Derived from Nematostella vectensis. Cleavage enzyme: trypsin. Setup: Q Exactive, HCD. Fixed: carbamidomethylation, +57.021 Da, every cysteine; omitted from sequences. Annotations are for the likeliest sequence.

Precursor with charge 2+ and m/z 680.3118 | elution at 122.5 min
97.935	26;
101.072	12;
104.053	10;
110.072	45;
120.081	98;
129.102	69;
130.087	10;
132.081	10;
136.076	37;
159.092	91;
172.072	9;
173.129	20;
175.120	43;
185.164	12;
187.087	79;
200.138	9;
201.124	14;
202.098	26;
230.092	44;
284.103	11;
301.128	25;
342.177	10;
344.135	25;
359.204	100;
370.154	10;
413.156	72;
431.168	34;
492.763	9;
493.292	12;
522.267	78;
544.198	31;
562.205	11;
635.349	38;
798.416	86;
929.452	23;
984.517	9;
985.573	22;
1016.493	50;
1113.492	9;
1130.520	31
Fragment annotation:
* 175.12 = y1
* 359.20 = y3
* 522.27 = y4
* 635.35 = y5
* 798.42 = y6
* 929.45 = y7
* 1016.49 = y8
* 1130.52 = y9
* 230.09 = b1
* 344.14 = b2
* 431.17 = b3
* 562.21 = b4
* 342.18 = y3-NH3
* 1113.49 = y9-NH3
* 413.16 = b3-H2O
* 544.20 = b4-H2O
* 202.10 = a1
* 104.05 = Imm-M
* 136.08 = Imm-Y
* 159.09 = Imm-W
Peptide: (carb)-WNSMYLYPSR, fairly confident
Modified residues: carbamylation on the N-terminus
Elemental formula: C62H86N16O17S
Monoisotopic mass: 1358.6078 Da
Bonds covered: 8 of 9
Organism: Nematostella vectensis
Precursor neutral mass: 1358.609 Da